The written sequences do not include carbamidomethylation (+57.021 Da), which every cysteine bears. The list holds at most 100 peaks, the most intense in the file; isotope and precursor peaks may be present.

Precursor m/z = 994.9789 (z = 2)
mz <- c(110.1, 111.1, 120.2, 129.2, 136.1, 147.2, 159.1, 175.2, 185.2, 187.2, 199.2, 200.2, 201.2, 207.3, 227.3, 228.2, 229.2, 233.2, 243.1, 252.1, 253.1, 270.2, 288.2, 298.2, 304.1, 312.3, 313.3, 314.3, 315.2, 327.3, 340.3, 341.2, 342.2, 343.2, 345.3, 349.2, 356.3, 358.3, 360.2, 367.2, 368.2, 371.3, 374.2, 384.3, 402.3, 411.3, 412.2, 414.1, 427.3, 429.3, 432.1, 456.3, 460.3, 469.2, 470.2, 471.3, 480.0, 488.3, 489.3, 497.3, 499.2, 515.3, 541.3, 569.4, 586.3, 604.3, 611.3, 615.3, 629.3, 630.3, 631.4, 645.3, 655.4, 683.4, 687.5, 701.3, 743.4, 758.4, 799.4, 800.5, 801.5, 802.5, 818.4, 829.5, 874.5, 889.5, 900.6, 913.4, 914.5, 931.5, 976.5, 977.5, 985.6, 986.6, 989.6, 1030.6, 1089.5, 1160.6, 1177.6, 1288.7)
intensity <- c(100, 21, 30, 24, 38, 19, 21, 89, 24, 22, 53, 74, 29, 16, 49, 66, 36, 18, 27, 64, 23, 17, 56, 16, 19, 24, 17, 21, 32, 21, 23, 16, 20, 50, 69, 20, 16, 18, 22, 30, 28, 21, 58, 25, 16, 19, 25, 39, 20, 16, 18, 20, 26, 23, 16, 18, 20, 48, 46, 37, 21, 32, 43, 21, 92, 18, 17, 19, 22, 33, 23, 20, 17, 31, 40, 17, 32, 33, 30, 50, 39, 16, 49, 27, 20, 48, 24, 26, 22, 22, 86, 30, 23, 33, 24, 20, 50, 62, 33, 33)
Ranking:
1. NIDATWQALSAMTPDQAR | almost certain, 99%
Molecular formula: C84H133N25O29S | Mass error: +0.5 ppm | Intensity explained: 36% | Bond coverage: 14 of 17
Matched peaks: 159.1 W immonium, 175.2 y1, 200.2 a2, 228.2 b2, 315.2 a3, 343.2 b3, 356.3 y3-H2O, 374.2 y3, 414.1 b4, 471.3 y4-H2O, 497.3 b5-H2O, 515.3 b5, 569.4 y5-NH3, 586.3 y5, 683.4 b6-H2O, 687.5 y6, 701.3 b6, 818.4 y7, 829.5 b7, 889.5 y8, 900.6 b8, 976.5 y9, 977.5 y9+i, 1089.5 y10, 1160.6 y11, 1288.7 y12

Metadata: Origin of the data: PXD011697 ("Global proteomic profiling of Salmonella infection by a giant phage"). Experimental condition: organism: Salmonella enterica serovar Typhimurium; material: cells; medium: M9CA medium with glucose. Proteins were cut into peptides with trypsin. The experiment used Orbitrap Fusion Lumos as its mass spectrometer. Fragments were measured at unit resolution, so match them within 0.5 m/z.